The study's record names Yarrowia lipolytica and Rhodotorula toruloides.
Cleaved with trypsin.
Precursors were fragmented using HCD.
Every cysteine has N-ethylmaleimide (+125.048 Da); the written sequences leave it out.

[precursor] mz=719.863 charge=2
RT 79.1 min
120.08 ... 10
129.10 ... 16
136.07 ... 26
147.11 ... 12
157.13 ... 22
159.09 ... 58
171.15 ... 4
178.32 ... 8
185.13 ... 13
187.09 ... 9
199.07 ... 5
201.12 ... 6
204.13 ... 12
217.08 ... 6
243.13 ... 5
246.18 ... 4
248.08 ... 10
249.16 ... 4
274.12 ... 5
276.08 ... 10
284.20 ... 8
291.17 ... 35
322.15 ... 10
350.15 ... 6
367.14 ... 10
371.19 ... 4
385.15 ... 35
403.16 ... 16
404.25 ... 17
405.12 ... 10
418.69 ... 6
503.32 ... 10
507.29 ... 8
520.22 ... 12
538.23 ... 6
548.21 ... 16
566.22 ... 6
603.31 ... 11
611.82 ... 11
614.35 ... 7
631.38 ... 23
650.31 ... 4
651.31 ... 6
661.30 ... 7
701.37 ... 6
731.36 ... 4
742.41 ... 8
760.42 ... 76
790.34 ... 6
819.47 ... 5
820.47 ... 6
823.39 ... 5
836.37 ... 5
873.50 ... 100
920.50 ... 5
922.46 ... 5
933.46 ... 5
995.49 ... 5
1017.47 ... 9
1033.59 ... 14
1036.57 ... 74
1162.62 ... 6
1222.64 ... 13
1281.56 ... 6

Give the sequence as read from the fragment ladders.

Charge 2+ and m/z 719.863 put the neutral mass of the precursor at 1437.711 Da.

The y-ion series, read from the C-terminus, with a start of 19.018 (water plus a proton):
y1 147.11: +128.09 = K
y2 204.13: +57.02 = G
y3 291.17: +87.04 = S
y4 404.25: +113.08 = L/I
y5 503.32: +99.07 = V
y6 631.38: +128.06 = Q
y7 760.42: +129.04 = E
y8 873.50: +113.08 = L/I
y9 1036.57: +163.07 = Y
y10 1222.64: +186.07 = W
Delta (MH+ - last y): 216.08 = a mass that would fit D + T, or E + S

Here is the b series, read from the N-terminus and starting from a proton (1.007):
b2 217.08: +216.07 = a mass that would fit D + T, or E + S
b3 403.16: +186.08 = W
b4 566.22: +163.06 = Y

Together the steps give [216.07]WYLEQVLSGK, with each open stretch written as its mass. Read L as L or I.

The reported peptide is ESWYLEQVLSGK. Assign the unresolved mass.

216.07 Da is ES, whose residues add up to 216.075.
Peptide mass: 1437.714 Da (calculated).

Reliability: confident
Identified fragments: 129.10 y1-H2O, 136.07 immonium Y, 147.11 y1, 159.09 immonium W, 199.07 b2-H2O, 201.12 internal LS, 204.13 y2, 217.08 b2, 243.13 internal LE, 274.12 internal SW, 291.17 y3, 322.15 internal WY-CO, 350.15 internal WY, 371.19 internal LEQ, 385.15 b3-H2O, 403.16 b3, 404.25 y4, 503.32 y5, 538.23 a4, 548.21 b4-H2O, 566.22 b4, 603.31 y10-NH3++, 611.82 y10++, 614.35 y6-NH3, 631.38 y6, 661.30 b5-H2O, 742.41 y7-H2O, 760.42 y7, 790.34 b6-H2O, 873.50 y8, 1017.47 b8-H2O, 1036.57 y9, 1222.64 y10